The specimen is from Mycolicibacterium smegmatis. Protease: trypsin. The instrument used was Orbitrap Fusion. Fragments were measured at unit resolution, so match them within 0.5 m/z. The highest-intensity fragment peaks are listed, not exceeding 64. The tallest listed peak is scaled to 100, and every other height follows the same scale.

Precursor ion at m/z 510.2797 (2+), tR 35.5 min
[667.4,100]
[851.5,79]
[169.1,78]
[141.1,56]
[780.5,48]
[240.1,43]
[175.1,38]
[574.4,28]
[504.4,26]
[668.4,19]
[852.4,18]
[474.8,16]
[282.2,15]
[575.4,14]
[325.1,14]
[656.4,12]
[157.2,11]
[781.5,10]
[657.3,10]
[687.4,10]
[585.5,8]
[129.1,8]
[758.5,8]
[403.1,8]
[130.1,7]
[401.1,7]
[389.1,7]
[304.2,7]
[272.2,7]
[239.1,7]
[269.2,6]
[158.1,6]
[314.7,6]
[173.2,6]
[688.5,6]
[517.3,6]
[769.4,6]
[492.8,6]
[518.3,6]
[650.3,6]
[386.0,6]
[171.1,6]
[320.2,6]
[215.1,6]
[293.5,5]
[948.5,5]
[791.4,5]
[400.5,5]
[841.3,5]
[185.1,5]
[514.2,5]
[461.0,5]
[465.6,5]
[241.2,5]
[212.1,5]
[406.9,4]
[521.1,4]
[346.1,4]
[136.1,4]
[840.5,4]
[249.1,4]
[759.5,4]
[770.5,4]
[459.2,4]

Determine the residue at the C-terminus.
The residue is arginine (R).

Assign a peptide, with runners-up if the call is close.
APAIYTVER
How sure: secure
Close rivals: -

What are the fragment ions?
136.1 immonium Y, 141.1 a2+, 157.2 y1-H2O+, 169.1 b2+, 175.1 y1+, 212.1 a3+, 240.1 b3+, 304.2 y2+, 403.1 y3+, 474.8 y8++, 504.4 y4+, 650.3 y5-NH3+, 667.4 y5+, 668.4 y5+ M+1, 780.5 y6+, 781.5 y6+ M+1, 851.5 y7+, 852.4 y7+ M+1, 948.5 y8+